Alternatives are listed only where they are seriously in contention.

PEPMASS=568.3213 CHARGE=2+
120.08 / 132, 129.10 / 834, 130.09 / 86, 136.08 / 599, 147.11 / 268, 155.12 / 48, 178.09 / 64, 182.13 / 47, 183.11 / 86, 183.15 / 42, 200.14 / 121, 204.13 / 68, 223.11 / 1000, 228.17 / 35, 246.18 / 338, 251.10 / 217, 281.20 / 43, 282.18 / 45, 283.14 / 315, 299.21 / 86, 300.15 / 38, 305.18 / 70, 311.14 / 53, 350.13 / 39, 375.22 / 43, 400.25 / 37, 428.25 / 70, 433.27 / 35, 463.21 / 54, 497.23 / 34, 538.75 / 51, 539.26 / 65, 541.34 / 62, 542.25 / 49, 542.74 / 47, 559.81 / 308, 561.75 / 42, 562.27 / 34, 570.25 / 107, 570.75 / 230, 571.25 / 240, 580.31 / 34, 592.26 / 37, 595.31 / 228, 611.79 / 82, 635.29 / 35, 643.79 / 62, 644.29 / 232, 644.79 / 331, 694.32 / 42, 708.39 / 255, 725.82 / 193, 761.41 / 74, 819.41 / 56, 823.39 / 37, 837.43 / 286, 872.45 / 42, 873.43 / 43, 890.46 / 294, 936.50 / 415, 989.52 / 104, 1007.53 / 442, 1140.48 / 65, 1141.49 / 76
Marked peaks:
y1-H2O	129.10
y1-NH3	130.09
immonium Y	136.08
y1	147.11
b2-H2O	182.13
b2-NH3	183.11
b2	200.14
y2-H2O	228.17
y2	246.18
b3-H2O	281.20
b3-NH3	282.18
b3	299.21
int(GYE)	350.13
y3	375.22
a4	400.25
b4	428.25
int(ELGY)	463.21
b5	541.34
p-NH3++	559.81
y5	595.31
y6	708.39
b7	761.41
y7-H2O	819.41
y7	837.43
b8-H2O	872.45
b8-NH3	873.43
b8	890.46
y8	936.50
b9	989.52
y9	1007.53
Peptide candidates:
#1 KAVELGYEVK (secure)
Modifications: none | Molecular formula: C52H86N12O16 | Monoisotopic mass: 1134.6285 Da | Mass error: -0.4 ppm | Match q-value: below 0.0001 | Stretches of unproven order: G6-Y7

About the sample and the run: Recorded for this sample: material: cell lysate; treatment: vehicle (DMSO); time: 4 h. Proteolysis: trypsin. Recorded on Orbitrap Fusion.